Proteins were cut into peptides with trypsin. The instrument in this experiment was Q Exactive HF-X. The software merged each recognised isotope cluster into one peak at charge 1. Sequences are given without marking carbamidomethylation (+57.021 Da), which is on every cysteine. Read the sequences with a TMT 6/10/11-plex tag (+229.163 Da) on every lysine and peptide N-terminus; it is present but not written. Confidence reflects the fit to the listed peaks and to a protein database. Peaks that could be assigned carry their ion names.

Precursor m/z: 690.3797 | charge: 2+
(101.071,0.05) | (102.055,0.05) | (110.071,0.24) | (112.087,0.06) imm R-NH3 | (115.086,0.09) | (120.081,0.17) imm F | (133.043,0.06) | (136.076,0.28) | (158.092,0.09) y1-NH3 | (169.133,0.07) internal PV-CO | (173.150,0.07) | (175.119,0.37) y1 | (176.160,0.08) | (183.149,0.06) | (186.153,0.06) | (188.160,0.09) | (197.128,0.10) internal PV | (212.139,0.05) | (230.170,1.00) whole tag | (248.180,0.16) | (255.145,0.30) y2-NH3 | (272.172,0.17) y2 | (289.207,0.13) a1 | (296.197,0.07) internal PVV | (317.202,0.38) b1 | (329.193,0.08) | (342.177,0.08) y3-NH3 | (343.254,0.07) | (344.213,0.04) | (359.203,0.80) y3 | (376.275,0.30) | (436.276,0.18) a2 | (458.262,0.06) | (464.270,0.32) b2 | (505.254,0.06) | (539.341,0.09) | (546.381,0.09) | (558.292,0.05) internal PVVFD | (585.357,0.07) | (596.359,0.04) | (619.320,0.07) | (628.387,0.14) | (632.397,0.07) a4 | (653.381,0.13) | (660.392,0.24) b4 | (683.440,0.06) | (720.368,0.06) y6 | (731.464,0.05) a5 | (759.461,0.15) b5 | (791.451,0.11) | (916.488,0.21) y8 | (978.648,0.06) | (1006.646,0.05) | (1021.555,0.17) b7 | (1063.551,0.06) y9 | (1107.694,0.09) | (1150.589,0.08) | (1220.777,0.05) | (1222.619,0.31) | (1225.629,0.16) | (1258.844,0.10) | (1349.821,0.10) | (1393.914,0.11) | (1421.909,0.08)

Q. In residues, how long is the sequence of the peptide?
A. The peptide is 10 residues long.

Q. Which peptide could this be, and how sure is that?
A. SFPVVFDSPR
Certainty: firm, 99%
Next best: none in contention

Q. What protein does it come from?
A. Protein-arginine deiminase type-1 (PADI1, Q9ULC6), residues 365 to 374.